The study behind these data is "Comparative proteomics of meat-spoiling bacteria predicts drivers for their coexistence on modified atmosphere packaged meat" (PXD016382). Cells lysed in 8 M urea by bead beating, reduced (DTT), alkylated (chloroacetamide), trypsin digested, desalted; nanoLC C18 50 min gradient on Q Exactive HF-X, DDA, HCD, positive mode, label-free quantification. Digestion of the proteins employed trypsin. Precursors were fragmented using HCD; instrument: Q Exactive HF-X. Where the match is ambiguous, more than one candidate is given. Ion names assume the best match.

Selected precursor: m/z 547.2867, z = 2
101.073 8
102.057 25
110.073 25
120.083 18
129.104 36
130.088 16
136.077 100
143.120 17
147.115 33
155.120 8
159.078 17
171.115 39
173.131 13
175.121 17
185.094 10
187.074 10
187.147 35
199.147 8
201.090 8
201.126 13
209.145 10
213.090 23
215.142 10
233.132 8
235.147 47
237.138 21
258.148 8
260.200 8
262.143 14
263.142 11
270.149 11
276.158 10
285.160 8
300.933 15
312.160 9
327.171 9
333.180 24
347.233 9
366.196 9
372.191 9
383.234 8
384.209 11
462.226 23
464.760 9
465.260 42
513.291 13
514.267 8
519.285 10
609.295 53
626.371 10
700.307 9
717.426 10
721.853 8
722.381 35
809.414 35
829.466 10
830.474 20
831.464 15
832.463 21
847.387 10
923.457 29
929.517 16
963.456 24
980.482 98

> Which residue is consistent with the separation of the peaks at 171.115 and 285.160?
Peak-to-peak difference 114.045; matches asparagine (N), residue mass 114.043.

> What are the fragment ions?
102.06 -> immonium E | 120.08 -> immonium F | 129.10 -> y1-H2O | 130.09 -> y1-NH3 | 143.12 -> a2 | 147.12 -> y1 | 171.12 -> b2 | 262.14 -> y2 | 285.16 -> b3 | 333.18 -> y3 | 372.19 -> b4 | 462.23 -> y4 | 609.30 -> y5 | 722.38 -> y6 | 809.41 -> y7 | 923.46 -> y8 | 963.46 -> y9-NH3 | 980.48 -> y9

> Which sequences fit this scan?
IGNSLFEADK (prob. 0.99)

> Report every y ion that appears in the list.
y1, y2, y3, y4, y5, y6, y7, y8 and y9.

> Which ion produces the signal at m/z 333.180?
m/z 333.180: y3, the last 3 residues (ADK), charge 1+.

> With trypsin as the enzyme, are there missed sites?
No missed cleavages.

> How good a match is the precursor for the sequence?
The expected m/z is 547.2798, making the error +12.5 ppm.